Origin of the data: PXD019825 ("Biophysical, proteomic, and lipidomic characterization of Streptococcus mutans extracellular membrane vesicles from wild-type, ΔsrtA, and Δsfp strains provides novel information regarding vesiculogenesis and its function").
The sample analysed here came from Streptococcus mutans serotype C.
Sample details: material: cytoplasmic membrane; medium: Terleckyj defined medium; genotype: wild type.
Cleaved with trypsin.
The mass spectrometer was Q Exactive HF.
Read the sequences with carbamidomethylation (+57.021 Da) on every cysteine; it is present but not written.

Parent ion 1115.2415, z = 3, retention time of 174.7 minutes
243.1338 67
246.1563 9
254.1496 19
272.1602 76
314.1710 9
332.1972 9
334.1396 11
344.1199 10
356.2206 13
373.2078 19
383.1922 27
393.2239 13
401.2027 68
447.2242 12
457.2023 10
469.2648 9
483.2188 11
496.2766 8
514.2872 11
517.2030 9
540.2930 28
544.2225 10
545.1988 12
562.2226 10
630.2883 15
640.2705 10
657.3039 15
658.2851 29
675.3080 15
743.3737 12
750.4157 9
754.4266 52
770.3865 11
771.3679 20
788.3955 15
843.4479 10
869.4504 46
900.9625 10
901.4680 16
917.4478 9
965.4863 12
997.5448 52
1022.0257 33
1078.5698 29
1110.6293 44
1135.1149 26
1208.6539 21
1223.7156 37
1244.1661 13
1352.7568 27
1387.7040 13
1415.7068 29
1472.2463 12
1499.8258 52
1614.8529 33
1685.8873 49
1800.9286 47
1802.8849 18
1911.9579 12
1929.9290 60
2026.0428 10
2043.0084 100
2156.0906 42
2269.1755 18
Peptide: SALELGGNDAFLILEDADFELLKDTIFFAR [near certain, 99%]
Modifications: none
Elemental formula: C154H235N35O48
Mass error: +0.1 ppm
Share of listed intensity explained: 68%
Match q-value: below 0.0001
Precursor neutral mass: 3342.703 Da
Order taken from the database: S1-L3, G6-D9, T25-I26, A29-R30
Fragment assignments:
246.1563  y2
393.2239  y3
540.2930  y4
754.4266  y6
869.4504  y7
997.5448  y8
1110.6293  y9
1223.7156  y10
1352.7568  y11
1499.8258  y12
750.4157  y12++
1614.8529  y13
1685.8873  y14
843.4479  y14++
1800.9286  y15
900.9625  y15++
965.4863  y16++
1022.0257  y17++
1078.5698  y18++
1135.1149  y19++
1208.6539  y20++
1244.1661  y21++
1415.7068  y25++
272.1602  b3
401.2027  b4
514.2872  b5
1911.9579  y16-H2O
254.1496  b3-H2O
383.1922  b4-H2O
496.2766  b5-H2O
373.2078  a4
243.1338  int LE
314.1710  int ALE
332.1972  int AFL
334.1396  int DAF
344.1199  int GGND
356.2206  int LEL
447.2242  int DAFL
901.4680  y15++ 13C